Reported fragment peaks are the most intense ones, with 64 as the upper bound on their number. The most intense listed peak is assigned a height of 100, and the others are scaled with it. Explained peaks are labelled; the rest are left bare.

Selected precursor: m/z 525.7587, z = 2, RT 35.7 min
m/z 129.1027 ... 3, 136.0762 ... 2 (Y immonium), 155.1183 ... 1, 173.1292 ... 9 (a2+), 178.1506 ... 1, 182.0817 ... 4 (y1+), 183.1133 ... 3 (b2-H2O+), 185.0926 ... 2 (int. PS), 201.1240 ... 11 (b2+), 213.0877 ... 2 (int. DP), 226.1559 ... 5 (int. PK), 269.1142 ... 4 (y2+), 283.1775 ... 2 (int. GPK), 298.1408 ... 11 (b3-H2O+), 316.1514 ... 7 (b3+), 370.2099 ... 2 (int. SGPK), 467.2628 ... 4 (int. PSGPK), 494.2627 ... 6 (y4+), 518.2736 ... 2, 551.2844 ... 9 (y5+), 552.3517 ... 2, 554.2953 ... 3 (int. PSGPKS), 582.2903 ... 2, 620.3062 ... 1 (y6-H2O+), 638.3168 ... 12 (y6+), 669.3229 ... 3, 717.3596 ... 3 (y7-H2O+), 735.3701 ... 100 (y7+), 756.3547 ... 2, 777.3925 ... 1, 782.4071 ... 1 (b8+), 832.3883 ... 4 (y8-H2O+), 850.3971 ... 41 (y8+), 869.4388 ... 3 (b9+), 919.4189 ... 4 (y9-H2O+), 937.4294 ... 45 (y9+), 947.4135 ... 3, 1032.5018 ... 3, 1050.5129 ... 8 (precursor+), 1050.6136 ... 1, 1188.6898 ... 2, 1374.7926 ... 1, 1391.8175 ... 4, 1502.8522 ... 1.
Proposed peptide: LSDPSGPKSY (prob. 99%)
Error: -0.1 ppm
Intensity explained: 90%
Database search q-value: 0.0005
From protein: Ribosomal protein S6 kinase delta-1 (RPS6KC1, Q96S38)
Location: 752-761
Protein's organism: Homo sapiens

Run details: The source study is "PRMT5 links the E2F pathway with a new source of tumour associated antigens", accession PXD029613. Biological source: Homo sapiens. The workflow contained no protease digestion step. What were the spectra measured on? Orbitrap Fusion Lumos.